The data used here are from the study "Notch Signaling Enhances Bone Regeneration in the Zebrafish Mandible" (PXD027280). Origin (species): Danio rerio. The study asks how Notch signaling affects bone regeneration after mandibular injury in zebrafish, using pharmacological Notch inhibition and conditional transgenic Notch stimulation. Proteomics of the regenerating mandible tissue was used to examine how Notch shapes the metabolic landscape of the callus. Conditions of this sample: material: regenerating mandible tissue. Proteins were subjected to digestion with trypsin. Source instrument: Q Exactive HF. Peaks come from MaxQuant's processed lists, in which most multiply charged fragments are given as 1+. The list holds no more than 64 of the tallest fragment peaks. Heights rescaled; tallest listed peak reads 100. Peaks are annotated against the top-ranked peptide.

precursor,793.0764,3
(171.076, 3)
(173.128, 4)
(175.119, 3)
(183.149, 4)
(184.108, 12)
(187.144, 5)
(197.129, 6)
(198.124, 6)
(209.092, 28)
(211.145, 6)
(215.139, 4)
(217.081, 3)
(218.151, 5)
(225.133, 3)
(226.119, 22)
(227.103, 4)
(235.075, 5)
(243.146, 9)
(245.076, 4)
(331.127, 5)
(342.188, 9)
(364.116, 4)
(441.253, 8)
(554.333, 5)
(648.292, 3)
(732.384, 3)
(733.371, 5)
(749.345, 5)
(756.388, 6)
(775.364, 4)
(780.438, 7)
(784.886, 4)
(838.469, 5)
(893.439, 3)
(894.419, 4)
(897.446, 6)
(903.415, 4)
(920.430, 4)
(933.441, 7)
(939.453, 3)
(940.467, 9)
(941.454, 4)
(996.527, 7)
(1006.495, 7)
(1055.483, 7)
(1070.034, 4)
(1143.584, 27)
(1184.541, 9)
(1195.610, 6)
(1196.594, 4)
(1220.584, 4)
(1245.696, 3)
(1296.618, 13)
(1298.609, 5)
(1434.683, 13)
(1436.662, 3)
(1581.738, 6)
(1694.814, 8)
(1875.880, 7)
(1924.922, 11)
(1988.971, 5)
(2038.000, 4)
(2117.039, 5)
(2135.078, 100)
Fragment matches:
y18	2135.08
b2-NH3	226.12
y12	1434.68
y16	1924.92
b2	243.15
y8	940.47
y10	1184.54
b14	1694.81
PLMV internal	441.25
y7	780.44
y9	1055.48
y13	1581.74
y15 2+	897.45
PL internal	211.15
y18-H2O	2117.04
PLMVI internal	554.33
PL-CO internal	183.15
ED internal	245.08
y17	2038.00
ED-CO internal	217.08
b2-H2O	225.13
Rank 1: NKPLMVIFHLEDC[Carbamidomethyl]PHSQALK
P(correct): 99%
Calculated mass: 2376.2082 Da; Precursor mass error: -0.4 ppm; Bond coverage: 11 of 19; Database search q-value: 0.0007; Protein match: Anterior gradient protein 2 homolog (agr2, Q5RZ65); Position in protein: 64-83; Measured neutral mass: 2376.207 Da; Residues the ladder does not order: N1-K2, V6-I7, H9-L10, H15-K20